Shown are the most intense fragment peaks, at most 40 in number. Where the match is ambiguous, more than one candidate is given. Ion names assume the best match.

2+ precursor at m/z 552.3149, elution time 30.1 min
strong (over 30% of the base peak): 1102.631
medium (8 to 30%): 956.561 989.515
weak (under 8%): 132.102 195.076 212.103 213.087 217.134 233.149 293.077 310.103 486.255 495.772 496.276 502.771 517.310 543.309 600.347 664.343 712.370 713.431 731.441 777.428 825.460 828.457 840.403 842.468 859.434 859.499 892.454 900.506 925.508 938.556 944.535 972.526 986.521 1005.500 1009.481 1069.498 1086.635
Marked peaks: y1 +L = 132.102, y6 = 731.441, y7 +Q = 859.499, b7 = 859.434, b8 +I = 972.526, y6-H2O = 713.431, y7-NH3 = 842.468, a2 = 217.134, a8 = 944.535, precursor-H2O²⁺ = 543.309, internal PQSRKD = 712.370
Matches:
  FPQSRKDIL [0.99]
Modifications: none
Molecular formula: C50H82N14O14
Mass error: +1.6 ppm
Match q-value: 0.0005
Organism: Homo sapiens
Neutral mass: 1102.615 Da
Likely interfering peptide: NPDIM[+15.9949]RQTL, 2+, precursor 552.28. Ions: b2 = 212.103, y2 = 233.149, y4 = 517.310, y5 = 664.343, y6 = 777.428, y7 = 892.454

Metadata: Species: Homo sapiens. Protease treatment was omitted before the peptides were measured. Source instrument: Q Exactive.